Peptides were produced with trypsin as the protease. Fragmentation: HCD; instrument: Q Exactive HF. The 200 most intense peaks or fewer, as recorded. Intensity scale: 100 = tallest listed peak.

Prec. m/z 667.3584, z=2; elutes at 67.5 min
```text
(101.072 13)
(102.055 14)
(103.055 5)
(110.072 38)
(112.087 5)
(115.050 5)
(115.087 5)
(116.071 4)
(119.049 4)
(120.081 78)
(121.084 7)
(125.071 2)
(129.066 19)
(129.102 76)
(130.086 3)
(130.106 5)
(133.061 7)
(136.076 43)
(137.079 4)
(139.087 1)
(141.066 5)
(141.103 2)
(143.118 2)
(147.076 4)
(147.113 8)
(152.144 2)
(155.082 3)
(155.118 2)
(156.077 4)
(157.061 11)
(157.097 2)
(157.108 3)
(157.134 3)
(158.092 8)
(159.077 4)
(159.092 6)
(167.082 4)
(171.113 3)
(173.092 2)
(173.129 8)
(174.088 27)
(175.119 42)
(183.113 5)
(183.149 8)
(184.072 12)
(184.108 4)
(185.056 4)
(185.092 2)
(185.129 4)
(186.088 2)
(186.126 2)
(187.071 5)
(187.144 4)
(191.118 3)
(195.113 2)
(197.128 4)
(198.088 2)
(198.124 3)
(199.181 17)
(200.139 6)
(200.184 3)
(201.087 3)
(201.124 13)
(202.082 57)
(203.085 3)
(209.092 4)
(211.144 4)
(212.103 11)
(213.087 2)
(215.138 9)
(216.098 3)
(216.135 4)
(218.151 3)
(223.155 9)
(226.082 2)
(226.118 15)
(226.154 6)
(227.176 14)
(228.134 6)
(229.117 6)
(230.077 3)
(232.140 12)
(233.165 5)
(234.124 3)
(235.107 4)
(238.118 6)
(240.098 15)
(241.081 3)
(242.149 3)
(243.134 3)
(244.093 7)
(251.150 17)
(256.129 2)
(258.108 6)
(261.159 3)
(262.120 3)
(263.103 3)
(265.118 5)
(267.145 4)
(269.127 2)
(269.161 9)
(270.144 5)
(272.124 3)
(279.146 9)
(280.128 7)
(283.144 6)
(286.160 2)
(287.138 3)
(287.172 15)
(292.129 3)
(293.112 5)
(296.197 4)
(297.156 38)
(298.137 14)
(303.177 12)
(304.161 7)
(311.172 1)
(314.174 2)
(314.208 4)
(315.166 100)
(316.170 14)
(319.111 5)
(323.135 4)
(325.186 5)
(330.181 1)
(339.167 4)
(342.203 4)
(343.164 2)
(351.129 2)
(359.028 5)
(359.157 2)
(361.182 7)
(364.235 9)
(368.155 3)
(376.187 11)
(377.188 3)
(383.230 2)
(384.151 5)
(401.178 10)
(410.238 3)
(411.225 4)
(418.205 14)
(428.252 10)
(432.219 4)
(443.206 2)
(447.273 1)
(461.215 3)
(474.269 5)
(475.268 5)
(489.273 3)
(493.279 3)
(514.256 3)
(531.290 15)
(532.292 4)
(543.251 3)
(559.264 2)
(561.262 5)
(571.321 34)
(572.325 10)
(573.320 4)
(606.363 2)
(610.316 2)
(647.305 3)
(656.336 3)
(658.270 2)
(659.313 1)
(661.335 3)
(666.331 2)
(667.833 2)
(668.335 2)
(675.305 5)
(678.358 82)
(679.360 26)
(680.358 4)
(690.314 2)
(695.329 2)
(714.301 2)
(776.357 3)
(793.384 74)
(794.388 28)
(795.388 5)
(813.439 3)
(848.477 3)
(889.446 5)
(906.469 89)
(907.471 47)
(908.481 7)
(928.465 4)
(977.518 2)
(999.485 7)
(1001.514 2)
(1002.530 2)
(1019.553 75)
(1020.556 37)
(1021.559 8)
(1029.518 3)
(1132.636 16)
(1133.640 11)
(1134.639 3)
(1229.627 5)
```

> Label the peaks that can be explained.
y1+ 175.119, y2+ 304.161, y3+ 418.205, y4+ 531.290, y5+ 678.358, y6+ 793.384, y7+ 906.469, y8+ 1019.553, y9+ 1132.636, b2+ 202.082, b3+ 315.166, b4+ 428.252, y1-H2O+ 157.108, y1-NH3+ 158.092, y2-NH3+ 287.138, y3-NH3+ 401.178, y5-NH3+ 661.335, y6-NH3+ 776.357, y7-NH3+ 889.446, y8-NH3+ 1002.530, b2-H2O+ 184.072, b2-NH3+ 185.056, b3-H2O+ 297.156, b3-NH3+ 298.137, b4-H2O+ 410.238, b4-NH3+ 411.225, a2+ 174.088, a3+ 287.172, internal SL-CO 173.129, internal SL-H2O 183.113, internal LL-CO 199.181, internal IN-CO 200.139, internal SL 201.124, internal NE-CO 216.098, internal NE-H2O 226.082, internal LL 227.176, internal IN 228.134, internal LD 229.117, internal FI-CO 233.165, internal DF-CO 235.107, internal NE 244.093, internal FI 261.159, internal DF 263.103, internal SLL-H2O 296.197, internal SLL 314.208, internal LLD 342.203, internal LDF 376.187, internal LLDF 489.273, immonium E 102.055, immonium R-NH3 112.087, immonium F 120.081, immonium F iso1 121.084, internal LL-CO iso1 200.184, b2+ iso1 203.085, b3+ iso1 316.170, internal LDF iso1 377.188, y4+ iso1 532.292, y5+ iso1 679.360, y5+ iso2 680.358, y6+ iso1 794.388, y6+ iso2 795.388, y7+ iso1 907.471, y7+ iso2 908.481, y8+ iso1 1020.556, y8+ iso2 1021.559, y9+ iso1 1133.640, y9+ iso2 1134.639

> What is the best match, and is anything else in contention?
NSLLLDFINER, high, 99%